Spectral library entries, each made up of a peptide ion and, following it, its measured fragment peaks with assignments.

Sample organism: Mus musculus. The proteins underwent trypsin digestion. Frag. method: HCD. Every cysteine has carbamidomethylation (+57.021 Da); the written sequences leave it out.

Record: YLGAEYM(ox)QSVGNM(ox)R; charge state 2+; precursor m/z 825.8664
101.071 : 7 = imm. Q,
102.055 : 6 = imm. E,
117.054 : 2,
129.066 : 16 = GA internal,
129.102 : 2,
136.076 : 100 = imm. Y,
145.621 : 3,
171.113 : 5 = LG internal,
175.119 : 10 = y1,
201.087 : 4 = AE internal,
230.081 : 5,
242.150 : 7 = LGA internal,
247.107 : 3,
249.160 : 100 = a2,
258.108 : 17 = GAE internal,
258.156 : 3 = y2-CH4SO,
265.118 : 2 = EY-CO internal,
276.101 : 5 = M(ox)Q internal,
277.154 : 36 = b2,
292.129 : 3,
293.113 : 6 = EY internal,
303.170 : 2,
311.106 : 6 = YM(ox) internal,
322.154 : 9 = y2,
334.176 : 48 = b3,
343.198 : 3,
353.182 : 2,
364.150 : 3 = AEY internal,
371.192 : 7 = LGAE internal,
375.166 : 3,
377.218 : 9 = a4,
388.186 : 2,
393.176 : 5,
400.187 : 2,
405.213 : 9 = b4,
421.172 : 10 = GAEY internal,
422.138 : 7 = EYM(ox)-H2O internal,
429.220 : 25 = y4-CH4SO,
436.198 : 7 = y3,
439.164 : 6 = YM(ox)Q internal,
440.149 : 2 = EYM(ox) internal,
445.711 : 2 = y8-CH4SO^2+,
476.192 : 3 = y4-NH3,
477.709 : 3 = y8^2+,
488.251 : 2,
489.233 : 7,
493.218 : 55 = y4,
504.209 : 3,
506.261 : 8 = a5,
516.245 : 5 = b5-H2O,
527.243 : 4 = y9-CH4SO^2+,
528.288 : 11 = y5-CH4SO,
534.256 : 10 = b5,
550.197 : 2,
550.729 : 2 = y9-NH3^2+,
559.241 : 7 = y9^2+,
568.207 : 5 = EYM(ox)Q internal,
584.235 : 2,
592.287 : 20 = y5,
615.320 : 19 = y6-CH4SO,
647.282 : 3,
652.298 : 3,
655.793 : 2 = y12-CH4SO^2+,
656.296 : 2 = y12-CH4SO^2+ 13C,
669.325 : 3 = a6,
679.318 : 37 = y6,
687.792 : 3 = y12^2+,
696.265 : 3,
697.319 : 4 = b6,
712.336 : 4 = y13-CH4SO^2+,
726.352 : 6,
743.379 : 23 = y7-CH4SO,
744.335 : 3 = y13^2+,
780.356 : 3 = b7-CH4SO,
789.367 : 2 = y7-H2O,
790.350 : 6 = y7-NH3,
793.866 : 3 = parent-CH4SO^2+,
807.377 : 36 = y7,
844.356 : 2 = b7,
863.393 : 2,
873.391 : 4,
882.368 : 2,
890.414 : 34 = y8-CH4SO,
937.383 : 3 = y8-NH3,
954.412 : 28 = y8,
989.479 : 21,
1036.452 : 3,
1053.477 : 44 = y9-CH4SO,
1117.475 : 30 = y9,
1118.530 : 15,
1164.509 : 4,
1182.520 : 29 = y10-CH4SO,
1189.559 : 5,
1246.582 : 21,
1253.557 : 9 = y11-CH4SO,
1292.570 : 3,
1293.556 : 3,
1310.579 : 53 = y12-CH4SO,
1317.556 : 4 = y11,
1374.576 : 29 = y12
Assignment confidence: firm

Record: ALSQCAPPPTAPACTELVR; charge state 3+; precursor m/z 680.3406
101.071 : 14 = imm. Q,
102.055 : 11 = imm. E,
105.054 : 5,
105.066 : 5,
110.072 : 19,
113.071 : 4,
120.081 : 21,
126.055 : 5,
129.103 : 15,
130.087 : 7,
133.043 : 10 = imm. C(cam),
136.076 : 13,
141.066 : 4,
141.103 : 19 = AP-CO internal,
147.113 : 11,
155.082 : 4,
157.134 : 26 = a2,
169.098 : 18 = AP internal,
171.113 : 5 = PT-CO internal,
175.119 : 20 = y1,
177.070 : 6,
181.098 : 5 = PT-H2O internal,
185.129 : 16 = b2,
195.113 : 5 = PP internal,
199.108 : 4 = PT internal,
199.181 : 7,
203.103 : 5 = TE-CO internal,
205.065 : 5,
215.140 : 3 = EL-CO internal,
216.098 : 11 = SQ internal,
231.098 : 6 = TE internal,
232.076 : 4 = CA internal,
243.135 : 4 = EL internal,
244.166 : 4 = a3,
261.124 : 17,
272.162 : 4 = b3,
278.151 : 9,
289.119 : 8,
316.148 : 6,
329.129 : 6 = CAP internal,
349.188 : 5,
356.158 : 4,
364.675 : 8,
375.204 : 20,
376.130 : 5 = SQC internal,
387.272 : 5 = y3,
393.214 : 8 = PPPT internal,
420.226 : 3,
436.256 : 3,
446.241 : 10,
447.168 : 3 = SQCA internal,
455.254 : 4,
460.290 : 6,
464.253 : 11 = PPPTA internal,
473.246 : 46 = y8^2+,
476.263 : 10,
508.765 : 7 = y9^2+,
510.269 : 4,
516.316 : 5 = y4,
536.255 : 9,
546.766 : 6,
555.280 : 4,
559.358 : 7,
560.253 : 6 = b5,
581.296 : 6,
593.273 : 4,
612.280 : 5,
613.279 : 7 = b6-H2O,
617.364 : 13 = y5,
627.238 : 3,
630.292 : 4,
631.289 : 20 = b6,
647.338 : 10 = y12-H2O^2+,
656.342 : 21 = y12^2+,
658.980 : 4,
694.381 : 6,
695.864 : 30 = y13-H2O^2+,
696.418 : 7,
697.321 : 4,
704.870 : 9 = y13^2+,
728.343 : 12 = b7,
777.396 : 35 = y6,
811.445 : 4,
812.448 : 5,
825.395 : 5 = b8,
848.433 : 34 = y7,
908.497 : 6,
909.502 : 8,
945.486 : 100 = y8,
1016.524 : 13 = y9,
1094.537 : 5 = b11,
1117.571 : 11 = y10,
1127.567 : 3,
1128.578 : 4,
1167.467 : 6,
1196.612 : 8 = y11-H2O,
1214.624 : 19 = y11,
1293.661 : 6 = y12-H2O,
1311.675 : 5 = y12,
1390.719 : 5 = y13-H2O
Assignment confidence: firm

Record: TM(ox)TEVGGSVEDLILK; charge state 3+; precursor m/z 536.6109
102.055 : 24 = imm. E,
110.071 : 15,
115.050 : 4,
120.081 : 19,
123.080 : 5,
129.102 : 30 = y1-H2O,
130.065 : 8,
130.086 : 19 = y1-NH3,
136.076 : 6,
141.102 : 11,
143.118 : 10,
145.061 : 5,
147.113 : 45 = y1,
149.045 : 14,
150.055 : 7,
151.063 : 8,
156.077 : 6,
157.097 : 8,
159.113 : 28,
167.055 : 30,
173.128 : 7,
175.119 : 10,
184.072 : 8 = GGS-H2O internal,
187.108 : 7,
198.124 : 5,
199.180 : 7,
201.123 : 15,
202.082 : 5 = GGS internal,
203.103 : 7,
212.103 : 4,
213.087 : 6,
214.053 : 16,
221.084 : 5,
223.063 : 9,
226.118 : 5,
227.175 : 6,
229.118 : 17,
231.080 : 4 = b2-H2O,
231.098 : 14,
239.095 : 7,
245.076 : 15,
249.090 : 35 = b2,
260.197 : 49 = y2,
281.051 : 11,
299.062 : 73,
312.155 : 6 = TEV-H2O internal,
318.139 : 7,
330.166 : 9 = TEV internal,
332.127 : 6 = b3-H2O,
340.151 : 5 = EDL-H2O internal,
342.203 : 11 = DLI internal,
344.145 : 6 = VED internal,
344.976 : 6,
345.976 : 5,
350.137 : 10 = b3,
358.161 : 38 = EDL internal,
359.028 : 9,
360.028 : 11,
367.163 : 6,
373.280 : 13 = y3,
378.133 : 5 = M(ox)TE internal,
387.188 : 4 = TEVG internal,
415.036 : 16,
415.255 : 6 = y7^2+,
416.037 : 33,
416.697 : 6,
425.239 : 4,
435.155 : 6,
443.160 : 5,
443.250 : 5,
453.234 : 8,
457.230 : 5 = VEDL internal,
461.169 : 16 = b4-H2O,
471.245 : 16 = EDLI internal,
479.181 : 34 = b4,
484.325 : 6,
486.365 : 17 = y4,
496.251 : 6,
504.108 : 13,
515.329 : 4,
528.815 : 4,
560.237 : 11 = b5-H2O,
578.249 : 12 = b5,
601.392 : 33 = y5,
610.284 : 5,
617.261 : 7 = b6-H2O,
635.271 : 6 = b6,
656.269 : 4,
674.280 : 9 = b7-H2O,
679.353 : 15,
692.294 : 6 = b7,
697.312 : 4,
712.423 : 12 = y6-H2O,
730.434 : 100 = y6,
743.302 : 10,
761.312 : 15 = b8-H2O,
779.325 : 8 = b8,
829.504 : 18 = y7,
973.557 : 5 = y9,
1012.566 : 6 = y10-H2O
Assignment confidence: firm